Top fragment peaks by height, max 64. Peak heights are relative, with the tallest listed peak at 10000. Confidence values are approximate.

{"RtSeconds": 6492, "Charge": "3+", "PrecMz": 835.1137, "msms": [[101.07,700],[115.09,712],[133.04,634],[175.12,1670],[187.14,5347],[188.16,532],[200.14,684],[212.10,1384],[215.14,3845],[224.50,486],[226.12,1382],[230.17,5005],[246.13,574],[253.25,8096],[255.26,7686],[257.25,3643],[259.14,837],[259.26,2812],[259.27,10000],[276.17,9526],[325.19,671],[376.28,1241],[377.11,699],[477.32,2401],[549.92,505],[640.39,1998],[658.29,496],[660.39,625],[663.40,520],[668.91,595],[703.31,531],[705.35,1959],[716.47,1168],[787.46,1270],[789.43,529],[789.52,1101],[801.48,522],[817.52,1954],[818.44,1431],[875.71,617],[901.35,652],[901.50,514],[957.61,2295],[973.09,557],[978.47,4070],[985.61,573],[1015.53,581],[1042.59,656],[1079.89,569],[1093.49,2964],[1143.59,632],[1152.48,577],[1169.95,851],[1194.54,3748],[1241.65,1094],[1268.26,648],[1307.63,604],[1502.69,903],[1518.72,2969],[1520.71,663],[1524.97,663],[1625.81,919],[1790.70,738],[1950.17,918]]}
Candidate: [+229.1629]-EK[+229.1629]TPAPNLTDC[+57.0215]ISNIDTR
ID confidence: secure
Elemental formula: C100[13C]8H181N27[15N]2O36S; Calculated monoisotopic mass: 2502.3154 Da; Precursor error: +1.6 ppm; Matched intensity: 38%; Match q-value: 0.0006; Source protein: Charged multivesicular body protein 5 (MGAL_10B038051, A0A8B6D9F4); Species: Mytilus galloprovincialis; Stretches of unproven order: E1-K2, P4-A5, P6-N7, S13-D16
Peak identities:
- 276.17: y2+
- 230.17: whole tag
- 978.47: y8+
- 1194.54: y10+
- 1518.72: y13+
- 1093.49: y9+
- 957.61: a5+
- 705.35: y6+
- 817.52: b3+
- 175.12: y1+
- 818.44: y7+
- 716.47: b2+
- 789.52: a3+
- 259.14: y2-NH3+
- 377.11: int. TDC[+57.0215]
- 325.19: int. PNL
- 133.04: imm. C(cam)
- 1307.63: y11+
- 985.61: b5+

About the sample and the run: The sample material stems from Mytilus galloprovincialis. enzyme=trypsin. The instrument used was LTQ Orbitrap Elite.